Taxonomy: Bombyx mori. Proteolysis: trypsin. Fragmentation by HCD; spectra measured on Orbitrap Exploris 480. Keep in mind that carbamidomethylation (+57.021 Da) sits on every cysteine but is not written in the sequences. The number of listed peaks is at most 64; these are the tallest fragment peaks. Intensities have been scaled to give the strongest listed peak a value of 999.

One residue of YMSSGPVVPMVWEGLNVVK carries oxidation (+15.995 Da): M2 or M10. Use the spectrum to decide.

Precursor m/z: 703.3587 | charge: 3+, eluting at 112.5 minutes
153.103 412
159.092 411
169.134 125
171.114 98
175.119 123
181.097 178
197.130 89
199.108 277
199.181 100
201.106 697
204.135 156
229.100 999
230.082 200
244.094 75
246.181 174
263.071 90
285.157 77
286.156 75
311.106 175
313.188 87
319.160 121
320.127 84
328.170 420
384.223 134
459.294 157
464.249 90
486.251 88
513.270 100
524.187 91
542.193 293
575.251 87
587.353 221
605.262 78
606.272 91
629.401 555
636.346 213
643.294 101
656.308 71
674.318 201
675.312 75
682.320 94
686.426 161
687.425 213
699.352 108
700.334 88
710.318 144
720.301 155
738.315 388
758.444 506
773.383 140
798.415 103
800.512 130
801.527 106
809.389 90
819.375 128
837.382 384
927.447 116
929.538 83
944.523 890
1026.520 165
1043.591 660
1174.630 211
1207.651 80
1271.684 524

The modification is placed on M2, which gives YM[+15.9949]SSGPVVPMVWEGLNVVK. Supporting ion data: b7 at 738.315, b8 at 837.382 and y11 at 1271.684. Fit: M2, not M10.

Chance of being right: 99%
Marked peaks: 246.18 y2, 459.29 y4, 629.40 y6, 758.44 y7, 944.52 y8, 1043.59 y9, 1174.63 y10, 1271.68 y11, 636.35 y11++, 311.11 b2, 542.19 b5, 738.32 b7, 837.38 b8, 464.25 y8-NH3++, 524.19 b5-H2O, 575.25 b6-CH4SO, 674.32 b7-CH4SO, 720.30 b7-H2O, 773.38 b8-CH4SO, 819.38 b8-H2O, 710.32 a7, 809.39 a8, 169.13 int PV-CO, 171.11 int GL, 197.13 int PV, 201.11 int PM-CO, 229.10 int PM, 285.16 int GLN, 286.16 int VW, 313.19 int NVV, 328.17 int VPM, 384.22 int GLNV, 643.29 int PMVWE, 159.09 imm(W)